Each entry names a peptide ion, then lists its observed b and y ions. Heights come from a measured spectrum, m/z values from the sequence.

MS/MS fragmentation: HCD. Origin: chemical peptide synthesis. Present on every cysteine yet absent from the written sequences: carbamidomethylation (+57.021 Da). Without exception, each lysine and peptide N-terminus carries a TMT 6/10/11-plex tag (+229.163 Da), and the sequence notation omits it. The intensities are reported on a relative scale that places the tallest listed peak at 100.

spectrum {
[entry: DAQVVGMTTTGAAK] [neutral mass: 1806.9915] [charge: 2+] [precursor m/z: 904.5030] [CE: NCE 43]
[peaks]
moz = 345.197 | relInt = 57 | annotation = b1
moz = 376.276 | relInt = 27 | annotation = y1
moz = 416.234 | relInt = 41 | annotation = b2
moz = 447.313 | relInt = 17 | annotation = y2
moz = 518.350 | relInt = 6 | annotation = y3
moz = 544.293 | relInt = 100 | annotation = b3
moz = 575.371 | relInt = 13 | annotation = y4
moz = 643.361 | relInt = 34 | annotation = b4
moz = 676.419 | relInt = 7 | annotation = y5
moz = 742.430 | relInt = 12 | annotation = b5
moz = 777.467 | relInt = 4 | annotation = y6
moz = 799.451 | relInt = 11 | annotation = b6
moz = 878.514 | relInt = 3 | annotation = y7
moz = 930.492 | relInt = 4 | annotation = b7
moz = 1031.539 | relInt = 1 | annotation = b8
moz = 1066.576 | relInt = 4 | annotation = y9
moz = 1165.645 | relInt = 1 | annotation = y10
}

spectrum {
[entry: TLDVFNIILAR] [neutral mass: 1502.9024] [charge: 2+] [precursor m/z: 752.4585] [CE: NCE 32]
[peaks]
moz = 175.119 | relInt = 49 | annotation = y1
moz = 246.156 | relInt = 8 | annotation = y2
moz = 331.218 | relInt = 39 | annotation = b1
moz = 359.240 | relInt = 7 | annotation = y3
moz = 444.302 | relInt = 20 | annotation = b2
moz = 472.324 | relInt = 7 | annotation = y4
moz = 559.329 | relInt = 100 | annotation = b3
moz = 585.408 | relInt = 4 | annotation = y5
moz = 587.353 | relInt = 1 | annotation = y10++
moz = 658.397 | relInt = 29 | annotation = b4
moz = 699.451 | relInt = 9 | annotation = y6
moz = 805.466 | relInt = 15 | annotation = b5
moz = 846.520 | relInt = 19 | annotation = y7
moz = 919.509 | relInt = 50 | annotation = b6
moz = 945.588 | relInt = 78 | annotation = y8
moz = 1032.593 | relInt = 40 | annotation = b7
moz = 1060.615 | relInt = 28 | annotation = y9
moz = 1145.677 | relInt = 22 | annotation = b8
moz = 1173.699 | relInt = 31 | annotation = y10
moz = 1258.761 | relInt = 13 | annotation = b9
moz = 1329.798 | relInt = 15 | annotation = b10
}

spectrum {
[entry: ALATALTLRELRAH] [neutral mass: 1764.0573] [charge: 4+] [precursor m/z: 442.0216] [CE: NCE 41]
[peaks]
moz = 156.077 | relInt = 46 | annotation = y1
moz = 227.114 | relInt = 8 | annotation = y2
moz = 248.653 | relInt = 3 | annotation = y4++
moz = 301.207 | relInt = 80 | annotation = b1
moz = 370.224 | relInt = 1 | annotation = y9+++
moz = 383.215 | relInt = 3 | annotation = y3
moz = 391.225 | relInt = 1 | annotation = y6++
moz = 414.291 | relInt = 100 | annotation = b2
moz = 447.767 | relInt = 4 | annotation = y7++
moz = 485.328 | relInt = 57 | annotation = b3
moz = 496.299 | relInt = 9 | annotation = y4
moz = 498.291 | relInt = 23 | annotation = y8++
moz = 537.337 | relInt = 3 | annotation = b13+++
moz = 554.833 | relInt = 23 | annotation = y9++
moz = 586.376 | relInt = 16 | annotation = b4
moz = 590.352 | relInt = 19 | annotation = y10++
moz = 625.342 | relInt = 8 | annotation = y5
moz = 640.875 | relInt = 9 | annotation = y11++
moz = 657.413 | relInt = 5 | annotation = b5
}

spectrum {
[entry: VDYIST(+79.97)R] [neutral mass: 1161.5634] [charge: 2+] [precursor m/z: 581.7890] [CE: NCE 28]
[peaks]
moz = 175.119 | relInt = 74 | annotation = y1
moz = 329.239 | relInt = 15 | annotation = b1
moz = 443.165 | relInt = 2 | annotation = y3
moz = 444.266 | relInt = 100 | annotation = b2
moz = 607.329 | relInt = 22 | annotation = b3
moz = 719.312 | relInt = 13 | annotation = y5
moz = 720.413 | relInt = 29 | annotation = b4
moz = 807.445 | relInt = 11 | annotation = b5
}

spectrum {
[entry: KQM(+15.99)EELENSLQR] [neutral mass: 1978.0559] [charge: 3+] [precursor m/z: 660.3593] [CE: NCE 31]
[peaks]
moz = 175.119 | relInt = 100 | annotation = y1
moz = 294.218 | relInt = 31 | annotation = b1++
moz = 303.178 | relInt = 10 | annotation = y2
moz = 358.247 | relInt = 35 | annotation = b2++
moz = 416.262 | relInt = 12 | annotation = y3
moz = 431.765 | relInt = 21 | annotation = b3++
moz = 496.286 | relInt = 41 | annotation = b4++
moz = 503.294 | relInt = 15 | annotation = y4
moz = 560.807 | relInt = 63 | annotation = b5++
moz = 587.428 | relInt = 13 | annotation = b1
moz = 617.337 | relInt = 93 | annotation = y5
moz = 681.871 | relInt = 68 | annotation = b7++
moz = 738.892 | relInt = 47 | annotation = b8++
moz = 746.379 | relInt = 40 | annotation = y6
moz = 782.408 | relInt = 97 | annotation = b9++
moz = 838.950 | relInt = 47 | annotation = b10++
moz = 859.463 | relInt = 54 | annotation = y7
moz = 902.979 | relInt = 57 | annotation = b11++
moz = 988.506 | relInt = 47 | annotation = y8
moz = 1117.548 | relInt = 38 | annotation = y9
moz = 1264.584 | relInt = 7 | annotation = y10
moz = 1392.642 | relInt = 7 | annotation = y11
}

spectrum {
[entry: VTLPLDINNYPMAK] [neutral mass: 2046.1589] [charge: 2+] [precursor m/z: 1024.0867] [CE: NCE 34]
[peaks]
moz = 329.239 | relInt = 48 | annotation = b1
moz = 376.276 | relInt = 48 | annotation = y1
moz = 430.286 | relInt = 55 | annotation = b2
moz = 447.313 | relInt = 23 | annotation = y2
moz = 543.370 | relInt = 90 | annotation = b3
moz = 675.406 | relInt = 100 | annotation = y4
moz = 752.905 | relInt = 6 | annotation = y11++
moz = 753.507 | relInt = 10 | annotation = b5
moz = 838.469 | relInt = 16 | annotation = y5
moz = 868.534 | relInt = 52 | annotation = b6
moz = 952.512 | relInt = 10 | annotation = y6
moz = 981.618 | relInt = 13 | annotation = b7
moz = 1066.555 | relInt = 16 | annotation = y7
moz = 1179.639 | relInt = 16 | annotation = y8
moz = 1209.704 | relInt = 10 | annotation = b9
moz = 1504.803 | relInt = 23 | annotation = y11
}